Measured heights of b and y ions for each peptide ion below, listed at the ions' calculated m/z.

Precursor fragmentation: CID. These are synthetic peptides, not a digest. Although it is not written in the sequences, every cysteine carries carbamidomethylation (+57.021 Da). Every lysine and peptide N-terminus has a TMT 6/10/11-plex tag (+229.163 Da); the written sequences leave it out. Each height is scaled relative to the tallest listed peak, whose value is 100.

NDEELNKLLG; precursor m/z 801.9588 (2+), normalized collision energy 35
764.443 / 100 (b9^2) | 707.901 / 74 (b8^2) | 651.359 / 58 (b7^2) | 459.240 / 30 (b2) | 1144.677 / 25 (y8) | 717.325 / 15 (b4) | 886.592 / 12 (y6) | 773.508 / 10 (y5) |
588.283 / 9 (b3) | 1015.635 / 8 (y7) | 659.465 / 7 (y4) | 944.452 / 7 (b6) | 1259.704 / 7 (y9) | 830.409 / 6 (b5) | 344.213 / 5 (b1) | 387.258 / 2 (y5^2) |
443.800 / 1 (y6^2)

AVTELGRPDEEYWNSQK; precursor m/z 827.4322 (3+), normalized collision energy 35
584.830 / 100 (b9^2) | 795.404 / 41 (b12^2) | 925.965 / 40 (y13^2) | 1312.637 / 27 (y8) | 713.872 / 25 (b11^2) | 630.366 / 24 (b4) | 705.409 / 23 (y4) | 1041.010 / 23 (y15^2) |
1054.552 / 23 (y6) | 1090.545 / 20 (y16^2) | 478.790 / 18 (b7^2) | 945.465 / 18 (b14^2) | 649.351 / 17 (b10^2) | 591.366 / 16 (y3) | 891.489 / 14 (y5) | 800.472 / 12 (b6) |
888.444 / 12 (b13^2) | 376.276 / 11 (y1) | 743.450 / 11 (b5) | 1183.594 / 9 (y7) | 301.207 / 8 (b1) | 400.276 / 8 (b2) | 988.981 / 8 (b15^2) | 504.334 / 7 (y2) |
869.423 / 7 (y12^2) | 1524.717 / 7 (y10) | 1053.625 / 6 (b8) | 501.323 / 5 (b3) | 592.301 / 5 (y7^2) | 1168.652 / 5 (b9) | 956.573 / 4 (b7) | 1053.010 / 4 (b16^2) |
762.862 / 3 (y10^2) | 990.487 / 3 (y14^2) | 1297.695 / 2 (b10) | 1426.738 / 2 (b11) | 1427.664 / 2 (y9) | 527.316 / 1 (b8^2) | 840.913 / 1 (y11^2) | 1589.801 / 1 (b12)

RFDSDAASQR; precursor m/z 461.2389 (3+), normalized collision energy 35
324.687 / 100 (b3^2) | 425.716 / 85 (b5^2) | 532.284 / 41 (y5) | 734.343 / 26 (y7) | 496.754 / 12 (b7^2) | 604.299 / 12 (b9^2) | 390.210 / 11 (y3) | 533.340 / 8 (b2) |
735.399 / 8 (b4) | 540.270 / 7 (b8^2) | 175.119 / 6 (y1) | 368.203 / 4 (b4^2) | 647.311 / 4 (y6) | 193.639 / 3 (b1^2) | 324.159 / 3 (y6^2) | 267.173 / 2 (b2^2) |
303.178 / 2 (y2) | 425.188 / 2 (y8^2) | 648.367 / 2 (b3) | 386.271 / 1 (b1)

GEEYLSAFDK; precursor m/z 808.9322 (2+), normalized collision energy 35
1241.589 / 100 (b9) | 376.276 / 75 (y1) | 708.340 / 44 (b4) | 545.277 / 37 (b3) | 1072.588 / 30 (y7) | 796.440 / 29 (y5) | 821.424 / 28 (b5) | 909.524 / 25 (y6) |
709.408 / 24 (y4) | 908.456 / 24 (b6) | 638.371 / 19 (y3) | 979.493 / 18 (b7) | 416.234 / 17 (b2) | 1126.562 / 14 (b8) | 1201.630 / 14 (y8) | 491.303 / 11 (y2) |
287.192 / 3 (b1) | 1330.673 / 3 (y9)

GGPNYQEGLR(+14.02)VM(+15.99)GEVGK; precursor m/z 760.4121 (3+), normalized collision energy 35
975.473 / 100 (b7) | 718.372 / 83 (b5) | 532.366 / 59 (y3) | 652.882 / 54 (y10^2) | 1032.495 / 51 (b8) | 433.297 / 44 (y2) | 874.435 / 37 (b14^2) | 865.465 / 31 (y6) |
846.431 / 29 (b6) | 964.534 / 28 (y7) | 997.022 / 26 (y16^2) | 1145.579 / 26 (b9) | 968.512 / 25 (y15^2) | 658.351 / 24 (b10^2) | 555.309 / 22 (b4) | 781.432 / 19 (y12^2) |
344.213 / 15 (b2) | 707.886 / 14 (b11^2) | 376.276 / 12 (y1) | 661.408 / 12 (y4) | 923.970 / 12 (b15^2) | 862.964 / 10 (y13^2) | 952.480 / 10 (b16^2) | 287.192 / 9 (b1) |
567.829 / 9 (y8^2) | 717.403 / 7 (y11^2) | 809.914 / 5 (b13^2) | 359.718 / 4 (y5^2) | 624.371 / 3 (y9^2) | 919.985 / 3 (y14^2) | 441.266 / 2 (b3) | 482.770 / 2 (y7^2) |
331.208 / 1 (y4^2) | 1304.756 / 1 (y10) | 1315.696 / 1 (b10) | 1903.953 / 1 (b16)

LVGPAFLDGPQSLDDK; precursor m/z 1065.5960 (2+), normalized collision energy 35
1088.578 / 100 (y8) | 1042.613 / 98 (b8) | 376.276 / 21 (y1) | 491.303 / 16 (y2) | 442.323 / 15 (b2) | 814.502 / 14 (b6) | 1203.605 / 14 (y9) | 1688.869 / 13 (y14) |
927.586 / 10 (b7) | 1316.690 / 10 (y10) | 1754.916 / 10 (b15) | 343.254 / 9 (b1) | 499.344 / 9 (b3) | 1639.889 / 9 (b14) | 667.434 / 8 (b5) | 806.446 / 8 (y5) |
1031.557 / 8 (y7) | 606.330 / 6 (y3) | 1463.758 / 6 (y11) | 1631.848 / 6 (y13) | 1787.938 / 5 (y15) | 1099.635 / 4 (b9) | 719.414 / 3 (y4) | 894.472 / 3 (y15^2) |
816.428 / 2 (y13^2) | 844.938 / 2 (y14^2) | 934.504 / 2 (y6) | 1324.746 / 2 (b11) | 1524.862 / 2 (b13) | 596.397 / 1 (b4) | 1411.778 / 1 (b12) | 1534.795 / 1 (y12)

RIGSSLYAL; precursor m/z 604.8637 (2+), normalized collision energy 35
539.316 / 100 (b8^2) | 503.798 / 92 (b7^2) | 843.525 / 18 (b6) | 1006.588 / 17 (b7) | 422.266 / 15 (b6^2) | 366.202 / 6 (y3) | 1077.625 / 5 (b8) | 203.139 / 3 (y2) |
386.271 / 2 (b1) | 730.441 / 2 (b5) | 322.208 / 1 (b4^2)